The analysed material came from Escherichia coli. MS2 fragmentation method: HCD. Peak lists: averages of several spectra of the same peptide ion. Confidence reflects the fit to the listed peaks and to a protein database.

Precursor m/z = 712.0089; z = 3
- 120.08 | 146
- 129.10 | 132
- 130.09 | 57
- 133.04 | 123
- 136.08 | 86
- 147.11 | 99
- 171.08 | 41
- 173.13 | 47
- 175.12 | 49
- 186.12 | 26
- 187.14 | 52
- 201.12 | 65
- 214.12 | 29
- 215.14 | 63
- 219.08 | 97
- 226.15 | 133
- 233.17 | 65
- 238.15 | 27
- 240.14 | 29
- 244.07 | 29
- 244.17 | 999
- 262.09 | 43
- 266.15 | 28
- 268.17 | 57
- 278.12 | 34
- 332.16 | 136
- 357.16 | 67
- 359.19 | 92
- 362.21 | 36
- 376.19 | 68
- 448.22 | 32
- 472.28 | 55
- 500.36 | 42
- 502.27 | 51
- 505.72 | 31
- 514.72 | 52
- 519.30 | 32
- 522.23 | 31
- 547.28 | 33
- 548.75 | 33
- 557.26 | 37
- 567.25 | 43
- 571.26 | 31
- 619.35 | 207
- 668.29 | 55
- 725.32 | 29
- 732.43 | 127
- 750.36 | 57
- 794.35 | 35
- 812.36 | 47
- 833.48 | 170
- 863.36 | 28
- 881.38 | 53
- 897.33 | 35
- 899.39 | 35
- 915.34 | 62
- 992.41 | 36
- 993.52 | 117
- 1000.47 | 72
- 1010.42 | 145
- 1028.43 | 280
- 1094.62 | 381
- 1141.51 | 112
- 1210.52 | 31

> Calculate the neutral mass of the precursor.
Subtract 1.00728 from the m/z and multiply the result by 3: 2133.005 Da.

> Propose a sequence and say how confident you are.
LSNDHTGSSELC(cam)TLFLDPK - near certain, 99%

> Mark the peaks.
immonium F at 120.08, y1-H2O at 129.10, y1-NH3 at 130.09, immonium C(cam) at 133.04, y1 at 147.11, a2 at 173.13, int. TL-CO at 187.14, b2 at 201.12, int. TL at 215.14, y2-H2O at 226.15, int. C(cam)T-H2O at 244.07, y2 at 244.17, int. C(cam)T at 262.09, y3 at 359.19, int. TLF at 362.21, int. FLD at 376.19, y4 at 472.28, b10-H2O²⁺ at 505.72, b10²⁺ at 514.72, int. C(cam)TLF at 522.23, b5 at 567.25, b11²⁺ at 571.26, y5 at 619.35, b6 at 668.29, b7 at 725.32, y6 at 732.43, b8-H2O at 794.35, b8 at 812.36, y7 at 833.48, b9-H2O at 881.38, b9 at 899.39, y8 at 993.52, b10-H2O at 1010.42, b10 at 1028.43, b11 at 1141.51